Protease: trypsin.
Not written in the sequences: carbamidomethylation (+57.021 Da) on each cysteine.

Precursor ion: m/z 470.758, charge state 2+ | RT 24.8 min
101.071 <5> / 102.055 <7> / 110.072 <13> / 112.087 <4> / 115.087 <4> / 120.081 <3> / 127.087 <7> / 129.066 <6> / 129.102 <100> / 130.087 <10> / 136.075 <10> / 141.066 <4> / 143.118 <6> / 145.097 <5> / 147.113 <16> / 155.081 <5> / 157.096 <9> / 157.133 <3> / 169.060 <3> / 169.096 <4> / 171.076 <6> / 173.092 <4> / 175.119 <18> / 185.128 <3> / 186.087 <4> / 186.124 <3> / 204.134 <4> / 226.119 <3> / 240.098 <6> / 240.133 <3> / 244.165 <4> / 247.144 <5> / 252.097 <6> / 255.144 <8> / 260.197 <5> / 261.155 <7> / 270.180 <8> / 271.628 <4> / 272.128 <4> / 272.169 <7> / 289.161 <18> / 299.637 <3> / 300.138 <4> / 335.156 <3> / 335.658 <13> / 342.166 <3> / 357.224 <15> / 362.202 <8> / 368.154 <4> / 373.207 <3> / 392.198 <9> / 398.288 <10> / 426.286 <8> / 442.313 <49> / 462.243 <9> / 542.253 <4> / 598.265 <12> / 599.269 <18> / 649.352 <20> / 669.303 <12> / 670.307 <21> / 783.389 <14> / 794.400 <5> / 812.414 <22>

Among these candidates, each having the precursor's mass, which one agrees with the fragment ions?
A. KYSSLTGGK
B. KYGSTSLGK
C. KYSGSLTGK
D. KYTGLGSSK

A; KYSSLTGGK.

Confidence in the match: 0.99
Peak annotations: 147.113: y1, 204.134: y2, 261.155: y3, 362.202: y4, 649.352: y7, 812.414: y8, 794.400: b8, 129.102: y1-18, 130.087: y1-17, 186.124: y2-18, 173.092: y4-17^2, 462.243: parent-17^2, 136.075: imm(Y)